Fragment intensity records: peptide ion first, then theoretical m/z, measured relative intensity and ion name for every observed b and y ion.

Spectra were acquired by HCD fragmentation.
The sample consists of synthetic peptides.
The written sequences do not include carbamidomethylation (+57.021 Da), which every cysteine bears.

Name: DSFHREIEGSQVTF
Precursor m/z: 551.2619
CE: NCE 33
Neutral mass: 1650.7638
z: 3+
m/z (Th)	Abundance	Ion
1286.576	0.01	b(11)
1158.517	0.04	b(10)
1071.485	0.02	b(9)
1014.464	0.04	b(8)
885.421	0.04	b(7)
772.337	0.02	b(6)
693.326	0.06	b(12)^2
643.792	0.41	b(11)^2
643.295	0.02	b(5)
579.762	0.26	b(10)^2
536.246	0.15	b(9)^2
507.736	0.16	b(8)^2
487.194	0.02	b(4)
443.214	0.06	b(7)^2
386.672	0.06	b(6)^2
366.202	0.01	y(3)
322.151	0.01	b(5)^2
267.134	0.50	y(2)
203.066	0.03	b(2)
166.086	1.00	y(1)

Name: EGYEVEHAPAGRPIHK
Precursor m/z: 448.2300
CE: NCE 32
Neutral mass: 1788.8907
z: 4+
m/z (Th)	Abundance	Ion
946.558	0.16	y(9)
875.521	0.75	y(8)
778.468	0.11	y(7)
720.889	0.10	y(13)^2
707.431	0.09	y(6)
656.368	0.11	y(12)^2
606.833	0.18	y(11)^2
554.290	0.03	y(15)^3
542.312	0.31	y(10)^2
535.283	0.06	y(14)^3
494.309	0.07	y(4)
480.928	0.24	y(13)^3
473.783	0.63	y(9)^2
438.264	1.00	y(8)^2
437.914	0.34	y(12)^3
404.891	0.17	y(11)^3
389.738	0.04	y(7)^2
361.877	0.43	y(10)^3
350.135	0.07	b(3)
292.512	0.05	y(8)^3
284.172	0.13	y(2)
187.071	0.05	b(2)
147.113	0.44	y(1)

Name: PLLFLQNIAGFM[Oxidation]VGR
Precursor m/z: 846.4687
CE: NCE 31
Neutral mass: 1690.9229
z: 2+
m/z (Th)	Abundance	Ion
1594.877	0.02	y(14)
1481.793	0.13	y(13)
1368.709	0.31	y(12)
1221.641	0.43	y(11)
1214.693	0.02	b(11)
1108.557	0.50	y(10)
1010.603	0.04	b(9)
980.498	0.45	y(9)
939.566	0.10	b(8)
866.455	0.24	y(8)
826.482	0.09	b(7)
753.371	0.69	y(7)
741.400	0.03	y(13)^2
712.439	0.16	b(6)
682.334	0.33	y(6)
625.313	0.05	y(5)
584.381	0.18	b(5)
554.782	0.02	y(10)^2
478.244	0.10	y(4)
471.297	0.50	b(4)
331.209	0.09	y(3)
324.228	0.89	b(3)
232.140	0.12	y(2)
211.144	1.00	b(2)
175.119	0.07	y(1)

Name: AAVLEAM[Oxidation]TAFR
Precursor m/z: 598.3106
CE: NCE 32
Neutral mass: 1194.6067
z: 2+
m/z (Th)	Abundance	Ion
1124.577	0.01	y(10)
1053.540	0.07	y(9)
954.471	0.57	y(8)
874.434	0.01	b(9)
841.387	0.91	y(7)
803.397	0.01	b(8)
712.345	0.69	y(6)
702.349	0.01	b(7)
641.308	0.21	y(5)
555.314	0.02	b(6)
527.273	0.02	y(9)^2
494.272	0.21	y(4)
484.277	0.03	b(5)
477.739	0.11	y(8)^2
421.197	0.01	y(7)^2
393.224	0.12	y(3)
356.676	0.03	y(6)^2
355.234	0.09	b(4)
322.187	0.14	y(2)
321.157	0.01	y(5)^2
242.150	1.00	b(3)
175.119	0.11	y(1)
143.081	0.34	b(2)

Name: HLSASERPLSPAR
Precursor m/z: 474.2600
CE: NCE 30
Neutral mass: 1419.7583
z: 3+
m/z (Th)	Abundance	Ion
642.357	0.58	y(12)^2
640.378	0.10	y(6)
623.831	0.03	b(12)^2
585.815	1.00	y(11)^2
543.325	0.02	y(5)
542.299	0.07	y(10)^2
539.786	0.02	b(10)^2
506.780	0.02	y(9)^2
430.241	0.02	y(4)
398.743	0.04	y(7)^2
391.201	0.04	b(7)^2
338.182	0.02	b(3)
251.150	0.22	b(2)
175.119	0.13	y(1)

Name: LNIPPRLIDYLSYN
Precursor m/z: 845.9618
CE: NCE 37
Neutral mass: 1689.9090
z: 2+
m/z (Th)	Abundance	Ion
1395.799	0.07	b(12)
1350.705	0.18	y(11)
1308.767	0.10	b(11)
1253.652	0.04	y(10)
1195.683	0.23	b(10)
1032.620	0.85	b(9)
917.593	0.07	b(8)
804.509	0.03	b(7)
691.425	0.05	b(6)
598.345	0.01	b(10)^2
383.156	0.04	y(3)
341.218	0.05	b(3)
296.124	0.29	y(2)
228.134	1.00	b(2)
133.061	0.41	y(1)

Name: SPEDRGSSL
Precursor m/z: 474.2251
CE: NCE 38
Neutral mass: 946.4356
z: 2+
m/z (Th)	Abundance	Ion
860.411	0.15	y(8)
816.348	0.04	b(8)
763.358	1.00	y(7)
729.316	0.12	b(7)
642.284	0.07	b(6)
634.315	0.39	y(6)
585.263	0.02	b(5)
519.289	0.14	y(5)
430.709	0.30	y(8)^2
429.162	0.01	b(4)
408.678	0.01	b(8)^2
365.162	0.07	b(7)^2
363.187	0.01	y(4)
321.646	0.05	b(6)^2
314.135	0.02	b(3)
306.166	0.01	y(3)
219.134	0.10	y(2)
185.092	0.12	b(2)
132.102	0.16	y(1)